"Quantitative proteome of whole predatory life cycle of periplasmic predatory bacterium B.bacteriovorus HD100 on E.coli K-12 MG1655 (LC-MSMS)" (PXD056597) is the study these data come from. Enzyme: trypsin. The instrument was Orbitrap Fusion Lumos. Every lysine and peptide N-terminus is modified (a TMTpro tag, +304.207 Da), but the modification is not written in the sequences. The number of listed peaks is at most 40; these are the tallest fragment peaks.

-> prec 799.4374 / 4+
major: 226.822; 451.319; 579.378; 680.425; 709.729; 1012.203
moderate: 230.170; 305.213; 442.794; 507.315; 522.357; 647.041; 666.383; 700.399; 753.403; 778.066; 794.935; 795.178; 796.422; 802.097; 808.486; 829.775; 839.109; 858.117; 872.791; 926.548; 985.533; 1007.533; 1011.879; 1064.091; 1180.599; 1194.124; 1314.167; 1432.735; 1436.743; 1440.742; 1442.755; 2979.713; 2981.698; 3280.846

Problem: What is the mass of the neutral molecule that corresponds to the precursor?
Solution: Mass (neutral) 3193.720 Da, computed as (m/z − 1.00728) × 4.

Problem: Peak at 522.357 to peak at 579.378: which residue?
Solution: Observed difference: 57.021. Matching residue: glycine (G). Residue mass: 57.021.

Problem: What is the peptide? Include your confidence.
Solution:
1) KFEENKYSGMMEQTGAK (confidence 99%)

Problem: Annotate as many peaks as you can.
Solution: cleaved tag 305.213, b2++ 442.794, y1+ 451.319, b3++ 507.315, y2+ 522.357, y3+ 579.378, b8+++ 647.041, y4+ 680.425, b10+++ 709.729, b11+++ 753.403, p-H2O++++ 794.935, p-NH3++++ 795.178, b12+++ 796.422, y5+ 808.486, b13+++ 839.109, b14+++ 872.791, b7++ 926.548, b10++ 1064.091, b12++ 1194.124

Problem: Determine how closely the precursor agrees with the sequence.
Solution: The error is -1.7 ppm, given a calculated m/z of 799.4387.

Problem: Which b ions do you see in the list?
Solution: b2, b3, b7, b8, b10, b11, b12, b13 and b14.

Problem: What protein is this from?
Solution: Uncharacterized protein (Bd3558, Q6MHI4), residues 215 to 231.